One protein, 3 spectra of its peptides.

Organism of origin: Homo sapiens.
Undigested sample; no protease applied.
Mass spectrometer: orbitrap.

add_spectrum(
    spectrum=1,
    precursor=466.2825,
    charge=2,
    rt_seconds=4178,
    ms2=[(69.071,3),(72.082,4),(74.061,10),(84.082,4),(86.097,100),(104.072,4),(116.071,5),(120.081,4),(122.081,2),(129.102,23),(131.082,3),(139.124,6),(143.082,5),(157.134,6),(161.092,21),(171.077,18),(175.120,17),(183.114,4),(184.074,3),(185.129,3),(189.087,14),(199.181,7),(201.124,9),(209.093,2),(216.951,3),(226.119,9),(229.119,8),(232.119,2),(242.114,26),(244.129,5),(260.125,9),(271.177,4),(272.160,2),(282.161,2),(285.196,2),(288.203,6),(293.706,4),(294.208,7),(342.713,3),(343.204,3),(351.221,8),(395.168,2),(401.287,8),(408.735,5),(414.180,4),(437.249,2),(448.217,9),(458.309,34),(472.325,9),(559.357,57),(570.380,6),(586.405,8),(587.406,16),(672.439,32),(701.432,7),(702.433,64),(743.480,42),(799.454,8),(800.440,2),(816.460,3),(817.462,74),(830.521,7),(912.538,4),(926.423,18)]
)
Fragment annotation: 74.061 (a1), 86.097 (Imm-L/I), 157.134 (int(AL-CO)), 161.092 (a2), 171.077 (b2-H2O), 175.120 (y1), 183.114 (int(LS-H2O)), 185.129 (int(AL)), 189.087 (b2), 201.124 (int(LS)), 242.114 (b3-H2O), 260.125 (b3), 271.177 (y2-NH3), 272.160 (int(SAL)), 288.203 (y2), 401.287 (y3), 472.325 (y4), 559.357 (y5), 672.439 (y6), 743.480 (y7)
Putative peptide: TSALSAILR (99%)

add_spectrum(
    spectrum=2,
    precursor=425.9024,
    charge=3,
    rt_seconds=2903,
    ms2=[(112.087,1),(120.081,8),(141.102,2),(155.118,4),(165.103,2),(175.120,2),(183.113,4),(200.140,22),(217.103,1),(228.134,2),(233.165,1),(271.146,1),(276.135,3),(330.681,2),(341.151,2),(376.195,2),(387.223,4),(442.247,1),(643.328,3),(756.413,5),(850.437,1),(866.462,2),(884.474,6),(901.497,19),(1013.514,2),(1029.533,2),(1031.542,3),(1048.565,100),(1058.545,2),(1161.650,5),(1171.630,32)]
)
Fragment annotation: 112.087 (Imm-R-NH3), 120.081 (Imm-F), 175.120 (y1), 200.140 (a2), 228.134 (b2), 276.135 (int(FQ)), 330.681 (y6^2), 376.195 (y4), 387.223 (y7^2), 442.247 (b7-NH3^2), 643.328 (y6-NH3), 756.413 (y7-NH3), 884.474 (y8-NH3), 901.497 (y8), 1031.542 (y9-NH3), 1048.565 (y9), 1161.650 (y10)
Putative peptide: NIFQIQRSGGR (99%)

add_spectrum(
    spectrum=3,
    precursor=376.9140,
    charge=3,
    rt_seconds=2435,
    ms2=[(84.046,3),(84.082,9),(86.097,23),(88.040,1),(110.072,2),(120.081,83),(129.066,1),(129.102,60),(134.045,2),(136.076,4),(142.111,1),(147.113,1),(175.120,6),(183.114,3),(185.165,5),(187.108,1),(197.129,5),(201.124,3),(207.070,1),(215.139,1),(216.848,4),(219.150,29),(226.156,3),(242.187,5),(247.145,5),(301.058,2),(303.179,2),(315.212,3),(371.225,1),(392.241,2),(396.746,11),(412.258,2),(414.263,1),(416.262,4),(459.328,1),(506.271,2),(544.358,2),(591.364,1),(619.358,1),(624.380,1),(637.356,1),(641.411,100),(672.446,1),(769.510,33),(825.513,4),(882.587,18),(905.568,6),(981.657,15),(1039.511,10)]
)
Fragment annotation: 84.046 (Imm-Q-NH3), 84.082 (Imm-K-NH3), 86.097 (Imm-L/I), 120.081 (Imm-F), 175.120 (y1), 219.150 (a2), 226.156 (int(KP)), 242.187 (int(IK)), 247.145 (b2), 303.179 (y2), 416.262 (y3), 544.358 (y4), 624.380 (y5-NH3), 641.411 (y5), 769.510 (y6), 882.587 (y7), 981.657 (y8)
Putative peptide: FVIKPKIQR (99%)

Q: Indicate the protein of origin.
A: E3 ubiquitin-protein ligase HUWE1 (HUWE1, Q7Z6Z7).